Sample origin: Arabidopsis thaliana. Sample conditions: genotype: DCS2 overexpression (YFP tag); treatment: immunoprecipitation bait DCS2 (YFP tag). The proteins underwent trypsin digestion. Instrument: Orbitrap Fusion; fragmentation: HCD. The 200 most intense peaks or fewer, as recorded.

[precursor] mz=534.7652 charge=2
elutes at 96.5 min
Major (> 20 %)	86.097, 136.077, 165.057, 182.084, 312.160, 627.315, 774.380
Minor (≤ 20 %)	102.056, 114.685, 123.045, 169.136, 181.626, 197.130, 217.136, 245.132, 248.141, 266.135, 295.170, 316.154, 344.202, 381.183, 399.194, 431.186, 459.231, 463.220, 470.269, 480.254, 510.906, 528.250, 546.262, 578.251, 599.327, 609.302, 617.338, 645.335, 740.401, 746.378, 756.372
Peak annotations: y1 +Y = 182.084 | y2 +L = 295.170 | b2 +FP = 245.132 | b3 +V = 344.202 | b4 +D = 459.231 | b5 +S = 546.262 | b6 +V = 645.335 | b7 +E = 774.380 | b5-18 = 528.250 | b7-18 = 756.372 | a2 = 217.136 | a6 = 617.338 | int PV-28 = 169.136 | int PV = 197.130 | int PVD = 312.160 | int SVE = 316.154 | int PVDS = 399.194 | int DSVE = 431.186 | immonium L/I = 86.097 | immonium E = 102.056 | immonium Y = 136.077
Match: FPVDSVELY
Posterior probability: 0.98
Monoisotopic mass: 1067.5175 Da; Precursor mass error: -1.6 ppm; Share of listed intensity explained: 68%; Backbone bonds with an ion: 7 of 8; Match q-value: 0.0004; Measured neutral mass: 1067.516 Da; Order not fixed by the main ion series: F1-P2